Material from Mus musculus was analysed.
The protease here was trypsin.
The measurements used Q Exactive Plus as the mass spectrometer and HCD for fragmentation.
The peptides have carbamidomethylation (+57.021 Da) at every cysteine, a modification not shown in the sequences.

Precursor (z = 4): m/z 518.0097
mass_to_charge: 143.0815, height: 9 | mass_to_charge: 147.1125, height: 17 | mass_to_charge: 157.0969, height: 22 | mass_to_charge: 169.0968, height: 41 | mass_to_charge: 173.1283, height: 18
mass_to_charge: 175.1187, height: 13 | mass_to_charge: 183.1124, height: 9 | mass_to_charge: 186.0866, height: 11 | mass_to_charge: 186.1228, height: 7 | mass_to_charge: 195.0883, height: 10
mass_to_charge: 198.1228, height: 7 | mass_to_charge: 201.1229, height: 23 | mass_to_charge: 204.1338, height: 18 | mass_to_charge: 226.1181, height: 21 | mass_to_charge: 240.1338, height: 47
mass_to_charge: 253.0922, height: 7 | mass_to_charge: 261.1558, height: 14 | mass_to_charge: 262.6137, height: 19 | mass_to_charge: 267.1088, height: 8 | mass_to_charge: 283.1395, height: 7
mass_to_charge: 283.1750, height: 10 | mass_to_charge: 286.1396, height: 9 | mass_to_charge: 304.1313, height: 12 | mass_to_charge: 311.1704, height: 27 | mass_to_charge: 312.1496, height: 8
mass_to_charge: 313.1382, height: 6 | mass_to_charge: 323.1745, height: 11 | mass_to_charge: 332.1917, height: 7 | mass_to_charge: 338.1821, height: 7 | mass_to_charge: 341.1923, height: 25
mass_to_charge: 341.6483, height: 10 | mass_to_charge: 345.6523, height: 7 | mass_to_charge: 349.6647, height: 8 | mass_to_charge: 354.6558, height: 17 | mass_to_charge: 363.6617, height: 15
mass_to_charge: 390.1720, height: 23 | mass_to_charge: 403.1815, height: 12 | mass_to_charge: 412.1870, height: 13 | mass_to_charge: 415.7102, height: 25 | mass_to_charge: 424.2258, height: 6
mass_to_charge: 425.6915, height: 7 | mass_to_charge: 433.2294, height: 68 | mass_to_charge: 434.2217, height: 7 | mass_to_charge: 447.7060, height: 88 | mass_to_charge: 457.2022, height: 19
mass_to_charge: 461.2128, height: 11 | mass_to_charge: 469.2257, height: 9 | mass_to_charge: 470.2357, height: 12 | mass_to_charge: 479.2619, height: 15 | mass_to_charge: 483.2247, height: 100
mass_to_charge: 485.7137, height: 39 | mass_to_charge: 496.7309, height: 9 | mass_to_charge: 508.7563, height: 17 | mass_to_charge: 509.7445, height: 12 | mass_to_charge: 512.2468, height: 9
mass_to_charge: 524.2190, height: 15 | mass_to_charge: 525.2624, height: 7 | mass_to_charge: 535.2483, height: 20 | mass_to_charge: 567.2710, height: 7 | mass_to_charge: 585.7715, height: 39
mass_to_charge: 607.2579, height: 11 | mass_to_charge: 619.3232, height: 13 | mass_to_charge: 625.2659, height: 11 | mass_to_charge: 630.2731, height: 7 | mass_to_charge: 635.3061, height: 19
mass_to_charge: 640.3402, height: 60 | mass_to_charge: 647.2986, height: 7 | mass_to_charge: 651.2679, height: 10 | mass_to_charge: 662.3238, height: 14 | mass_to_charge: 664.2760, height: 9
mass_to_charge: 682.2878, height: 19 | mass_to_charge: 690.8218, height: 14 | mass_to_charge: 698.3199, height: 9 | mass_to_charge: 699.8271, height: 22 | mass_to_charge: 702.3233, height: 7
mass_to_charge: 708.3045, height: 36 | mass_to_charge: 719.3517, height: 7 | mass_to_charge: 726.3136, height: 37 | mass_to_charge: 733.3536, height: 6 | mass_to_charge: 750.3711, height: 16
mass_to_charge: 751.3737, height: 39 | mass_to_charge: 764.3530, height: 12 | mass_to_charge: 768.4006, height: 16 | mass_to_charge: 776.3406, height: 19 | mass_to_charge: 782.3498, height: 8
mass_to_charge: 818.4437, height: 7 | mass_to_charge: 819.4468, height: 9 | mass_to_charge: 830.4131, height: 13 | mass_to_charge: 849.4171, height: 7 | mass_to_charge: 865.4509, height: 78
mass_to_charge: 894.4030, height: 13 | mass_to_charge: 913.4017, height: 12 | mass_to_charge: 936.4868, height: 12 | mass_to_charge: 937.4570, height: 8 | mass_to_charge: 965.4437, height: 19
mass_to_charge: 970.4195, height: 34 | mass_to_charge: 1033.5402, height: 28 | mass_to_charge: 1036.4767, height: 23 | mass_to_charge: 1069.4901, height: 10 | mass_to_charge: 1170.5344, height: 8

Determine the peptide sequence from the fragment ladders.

Precursor m/z 518.0097 at 4+ works out to 2068.010 Da neutral mass.

From the C-terminus, the y series, with water plus one proton (19.018) as its origin:
y1 147.1125: +128.0947 = K
y2 204.1338: +57.0213 = G
y3 341.1923: +137.0585 = H
y4 470.2357: +129.0434 = E
y6 640.3402: +170.1045 = possibly A + V, or G + L/I (order not shown)
y7 768.4006: +128.0604 = Q
y8 865.4509: +97.0503 = P
y9 936.4868: +71.0359 = A
y10 1033.5402: +97.0534 = P
Final y -> MH+: 1035.48 = an unassigned stretch

b ladder (N-terminus first), start = proton (1.007):
b? 524.2190: +523.2117 = an unassigned stretch
b? 625.2659: +101.0469 = T
b? 726.3136: +101.0477 = T
b? 894.4030: +168.0894 = possibly A + P (order not shown)
b? 965.4437: +71.0407 = A
b? 1036.4767: +71.0330 = A

Putting the steps together: [523.2117 Da]TT[168.0894 Da]AAPAPQ[170.1045 Da]EHGK. This is not a full sequence.

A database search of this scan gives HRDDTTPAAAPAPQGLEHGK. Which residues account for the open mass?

- HRDD: calculated 523.214, observed 523.2117
- PA: calculated 168.090, observed 168.0894
- GL: calculated 170.106, observed 170.1045
Peptide mass: 2068.009 Da (calculated).

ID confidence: secure, 99%
Assignments:
  143.0815 internal AA
  147.1125 y1
  169.0968 internal PA
  186.0866 internal QG
  186.1228 y2-H2O
  195.0883 internal HG
  198.1228 internal PQ-CO
  204.1338 y2
  226.1181 internal PQ
  240.1338 internal PAA
  262.6137 b4 2+
  267.1088 internal EH
  283.1395 internal PQG
  304.1313 b5-H2O 2+
  311.1704 internal PAAA
  313.1382 b5 2+
  341.1923 y3
  354.6558 b6-H2O 2+
  363.6617 b6 2+
  403.1815 b7-H2O 2+
  412.1870 b7 2+
  424.2258 y8-H2O 2+
  433.2294 y8 2+
  447.7060 b8 2+
  470.2357 y4
  479.2619 internal PAAAPA
  483.2247 b9 2+
  508.7563 y10-NH3 2+
  524.2190 b4
  525.2624 internal PQGLE
  567.2710 b11 2+
  607.2579 b5-H2O
  625.2659 b5
  640.3402 y6
  662.3238 internal PQGLEH
  698.3199 a6
  708.3045 b6-H2O
  726.3136 b6
  751.3737 y7-NH3
  768.4006 y7
  865.4509 y8
  894.4030 b8
  936.4868 y9
  965.4437 b9
  1033.5402 y10
  1036.4767 b10
Probable co-eluting peptide: GVEVTVGHEQEEGGK (3+), giving b2 157.0969, y3 261.1558, b3 286.1396, y6 647.2986, y7 776.3406, y8 913.4017, y9 970.4195, y10 1069.4901, y11 1170.5344